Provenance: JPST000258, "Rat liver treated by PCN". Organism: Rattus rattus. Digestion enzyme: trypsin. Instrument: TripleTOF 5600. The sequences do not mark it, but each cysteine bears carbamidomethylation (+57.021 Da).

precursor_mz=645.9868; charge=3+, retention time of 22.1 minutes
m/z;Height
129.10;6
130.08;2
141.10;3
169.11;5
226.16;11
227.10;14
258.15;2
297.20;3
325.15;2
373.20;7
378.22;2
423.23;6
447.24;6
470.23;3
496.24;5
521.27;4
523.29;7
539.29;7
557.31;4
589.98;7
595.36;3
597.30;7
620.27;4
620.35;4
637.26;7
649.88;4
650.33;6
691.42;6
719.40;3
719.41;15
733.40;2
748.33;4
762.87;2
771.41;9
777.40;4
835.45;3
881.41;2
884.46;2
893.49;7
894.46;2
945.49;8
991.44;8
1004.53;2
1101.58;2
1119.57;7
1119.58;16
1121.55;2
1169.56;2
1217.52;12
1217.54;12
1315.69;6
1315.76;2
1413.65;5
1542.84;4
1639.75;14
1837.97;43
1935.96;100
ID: APKPEPVPEPKEPS(ph)PEK (confidence 99%)
Mods: phosphorylation on S14; Theoretical neutral mass: 1934.9391 Da; Share of listed intensity explained: 28%; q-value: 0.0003; Observed mass: 1934.939 Da
Marked peaks: b7 719.41; y14 1639.75; y10 1217.54; y14-H3PO4++ 771.41; b9 945.49; y8 991.44; y5-H3PO4 539.29; y10-H3PO4 1119.57; b5 523.29; y5 637.26; y12-H3PO4 1315.69; y8-H3PO4++ 447.24; y12 1413.65; b6 620.35; y15-H3PO4++ 835.45; y1-NH3 130.08; b14-H3PO4++ 733.40; y13-H2O++ 762.87